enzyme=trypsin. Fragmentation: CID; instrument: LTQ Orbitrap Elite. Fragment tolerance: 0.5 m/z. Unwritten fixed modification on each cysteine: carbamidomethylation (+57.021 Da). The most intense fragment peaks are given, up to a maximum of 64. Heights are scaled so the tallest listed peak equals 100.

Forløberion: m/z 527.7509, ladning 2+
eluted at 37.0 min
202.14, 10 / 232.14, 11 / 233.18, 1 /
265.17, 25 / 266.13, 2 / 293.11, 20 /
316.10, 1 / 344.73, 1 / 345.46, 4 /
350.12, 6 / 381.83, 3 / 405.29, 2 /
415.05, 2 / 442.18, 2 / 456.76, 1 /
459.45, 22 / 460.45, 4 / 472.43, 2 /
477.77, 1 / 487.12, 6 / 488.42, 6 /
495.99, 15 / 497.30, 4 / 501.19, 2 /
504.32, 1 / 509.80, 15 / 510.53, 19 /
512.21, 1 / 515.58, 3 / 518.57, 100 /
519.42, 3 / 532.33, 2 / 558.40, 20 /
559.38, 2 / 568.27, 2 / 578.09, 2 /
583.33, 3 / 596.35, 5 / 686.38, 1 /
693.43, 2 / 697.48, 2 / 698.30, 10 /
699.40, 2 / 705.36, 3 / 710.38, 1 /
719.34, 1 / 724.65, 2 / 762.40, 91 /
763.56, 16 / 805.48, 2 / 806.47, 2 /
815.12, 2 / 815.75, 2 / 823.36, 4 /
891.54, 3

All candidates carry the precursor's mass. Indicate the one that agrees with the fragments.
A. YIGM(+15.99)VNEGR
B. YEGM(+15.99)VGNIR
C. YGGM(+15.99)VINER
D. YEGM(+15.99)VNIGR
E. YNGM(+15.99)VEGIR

The answer is YEGM(+15.99)VNIGR, option D.

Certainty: 0.90
Ion assignments: precursor-H2O++ (518.57) | y7 (762.40) | a2 (265.17) | y4 (459.45) | y5 (558.40) | b2 (293.11) | y7 M+1 (763.56) | y2 (232.14) | b3 (350.12) | b5 (596.35) | b4 (497.30) | y4 M+1 (460.45) | b7 (823.36) | y7++ (381.83) | y8 (891.54) | y6 (705.36) | b7-NH3 (806.47) | y5 M+1 (559.38) | b6-NH3 (693.43)